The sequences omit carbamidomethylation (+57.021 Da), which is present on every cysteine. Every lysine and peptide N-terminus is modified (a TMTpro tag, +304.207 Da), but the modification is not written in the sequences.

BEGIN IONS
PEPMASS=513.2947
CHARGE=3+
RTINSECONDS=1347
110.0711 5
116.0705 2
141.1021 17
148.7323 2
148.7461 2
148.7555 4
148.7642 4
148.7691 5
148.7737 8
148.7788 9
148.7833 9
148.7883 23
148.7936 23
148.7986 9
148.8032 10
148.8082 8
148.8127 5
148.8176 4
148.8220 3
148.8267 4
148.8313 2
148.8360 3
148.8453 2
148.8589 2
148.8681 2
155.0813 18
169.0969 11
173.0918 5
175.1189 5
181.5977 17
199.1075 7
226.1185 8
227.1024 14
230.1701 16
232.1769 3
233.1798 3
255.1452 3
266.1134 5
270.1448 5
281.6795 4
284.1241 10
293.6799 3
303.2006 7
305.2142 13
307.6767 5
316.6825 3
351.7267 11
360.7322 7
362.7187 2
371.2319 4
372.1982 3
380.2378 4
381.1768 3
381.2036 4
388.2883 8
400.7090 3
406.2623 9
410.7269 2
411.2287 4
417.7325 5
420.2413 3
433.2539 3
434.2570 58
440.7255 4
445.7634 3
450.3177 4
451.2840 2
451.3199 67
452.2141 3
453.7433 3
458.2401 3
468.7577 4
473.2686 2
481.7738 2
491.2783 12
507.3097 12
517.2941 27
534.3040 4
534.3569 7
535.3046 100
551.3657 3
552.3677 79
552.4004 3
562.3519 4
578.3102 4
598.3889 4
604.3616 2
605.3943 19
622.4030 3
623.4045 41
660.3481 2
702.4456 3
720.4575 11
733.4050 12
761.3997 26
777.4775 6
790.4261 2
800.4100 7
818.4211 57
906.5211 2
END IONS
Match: ETPEGPATK
Match confidence: 0.99
Elemental formula: C55[13C]14H114N12[15N]4O22 | Precursor mass error: -1.4 ppm | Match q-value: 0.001 | Precursor neutral mass: 1536.862 Da
Ion assignments:
* 141.1021 = int PA-CO
* 155.0813 = int GP
* 169.0969 = int PA
* 173.0918 = int AT
* 199.1075 = int TP
* 226.1185 = int GPA
* 227.1024 = int PE
* 266.1134 = int PEG-H2O
* 270.1448 = int PAT
* 284.1241 = int PEG
* 303.2006 = y3-H2O^2+
* 305.2142 = intact tag
* 351.7267 = y4-H2O^2+
* 360.7322 = y4^2+
* 380.2378 = y5-H2O^2+
* 381.1768 = int PEGP
* 406.2623 = a1
* 434.2570 = b1
* 451.3199 = y1
* 452.2141 = int PEGPA
* 517.2941 = b2-H2O
* 534.3569 = y2-H2O
* 535.3046 = b2
* 552.3677 = y2
* 604.3616 = a3
* 605.3943 = y3-H2O
* 623.4045 = y3
* 702.4456 = y4-H2O
* 720.4575 = y4
* 733.4050 = a4
* 761.3997 = b4
* 777.4775 = y5
* 790.4261 = a5
* 800.4100 = b5-H2O
* 818.4211 = b5
* 906.5211 = y6

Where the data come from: The sample originates from Mus musculus. Sample details: material: liver; mixed channels: liver from 8 mouse strains (129S1/SvImJ, A/J, C57BL/6J, CAST/EiJ, NOD/ShiLtJ, NZO/HlLtJ, PWK/PhJ, WSB/EiJ). Cleavage enzyme: trypsin. The peptide ions were fragmented by HCD; the mass spectrometer was Orbitrap Eclipse.